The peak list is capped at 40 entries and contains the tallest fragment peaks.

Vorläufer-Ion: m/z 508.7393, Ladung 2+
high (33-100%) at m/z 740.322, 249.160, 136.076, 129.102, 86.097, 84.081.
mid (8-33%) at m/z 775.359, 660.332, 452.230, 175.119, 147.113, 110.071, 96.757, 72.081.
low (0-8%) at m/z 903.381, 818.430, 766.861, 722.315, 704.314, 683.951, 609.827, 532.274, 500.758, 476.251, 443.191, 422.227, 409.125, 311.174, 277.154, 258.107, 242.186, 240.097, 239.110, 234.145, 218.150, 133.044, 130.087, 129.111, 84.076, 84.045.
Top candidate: LYGTC(+57.02)STSK, 99%
Mods: carbamidomethylation on C5; Error: -0.4 ppm; Intensity explained: 76%; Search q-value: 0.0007; Protein match: Enoyl reductase (ER) domain-containing protein (TRIADDRAFT_13142, B3S5H8); Protein positions: 168-176; Observed mass: 1015.464 Da; Residues the ladder does not order: G3-C5, S6-T7
Peak annotations: 84.081 imm(K-NH3); 86.097 imm(L/I); 129.102 y1-H2O; 130.087 y1-NH3; 133.044 imm(C(cam)); 136.076 imm(Y); 147.113 y1; 234.145 y2; 249.160 a2; 277.154 b2; 422.227 y4; 443.191 y8-H2O(2+); 722.315 y7-H2O; 740.322 y7; 903.381 y8

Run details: Sampled organism(s): Trichoplax sp. H2. Sample conditions: material: whole animals. Digestion of the proteins employed trypsin. Fragmentation: HCD; instrument: Q Exactive.